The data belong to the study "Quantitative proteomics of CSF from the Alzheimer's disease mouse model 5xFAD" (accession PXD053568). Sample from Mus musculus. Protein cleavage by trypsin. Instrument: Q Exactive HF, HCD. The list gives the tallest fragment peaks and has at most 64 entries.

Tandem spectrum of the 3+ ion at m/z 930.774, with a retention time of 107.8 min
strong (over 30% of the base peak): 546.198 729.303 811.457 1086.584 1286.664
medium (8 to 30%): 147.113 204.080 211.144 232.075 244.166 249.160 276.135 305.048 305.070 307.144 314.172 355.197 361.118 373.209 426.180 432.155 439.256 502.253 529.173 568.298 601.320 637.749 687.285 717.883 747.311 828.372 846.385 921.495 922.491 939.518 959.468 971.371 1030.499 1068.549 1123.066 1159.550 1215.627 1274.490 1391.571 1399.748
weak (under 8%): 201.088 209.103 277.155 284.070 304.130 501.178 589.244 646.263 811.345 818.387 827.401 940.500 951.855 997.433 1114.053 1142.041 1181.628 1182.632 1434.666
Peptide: C(+57.02)AEANPPAC(+57.02)YGTVLAEFQPLVEEPK
Confidence: firm
Modified residues: carbamidomethylation on C1 and carbamidomethylation on C9 | Matched intensity: 67% | Protein: Albumin (Alb, P07724) | Residues: 385-409 | Taxon: Mus musculus | Neutral mass: 2789.300 Da | Cleavage: one end was not made by the enzyme | Residues whose order the peaks leave open: C1-A2, P6-A8, Y10-V13, P19-L20
Explained peaks:
  811.457 y7
  546.198 b5
  1286.664 y11
  1086.584 y9
  244.166 y2
  1215.627 y10
  361.118 b3
  1399.748 y12
  568.298 PLVEE internal
  502.253 y4
  922.491 y8-NH3
  432.155 b4
  232.075 b2
  971.371 b9
  355.197 y3-H2O
  939.518 y8
  1123.066 y20++
  601.320 y5
  529.173 b5-NH3
  276.135 FQ internal
  1391.571 b13
  1274.490 b12-H2O
  211.144 PL internal
  314.172 LAE internal
  373.209 y3
  204.080 a2
  426.180 PPAC(+57.02) internal
  147.113 y1
  439.256 PLVE internal
  811.345 b8
  646.263 PPAC(+57.02)YG internal
  201.088 AE internal
  589.244 PPAC(+57.02)Y internal
  1114.053 y20-H2O++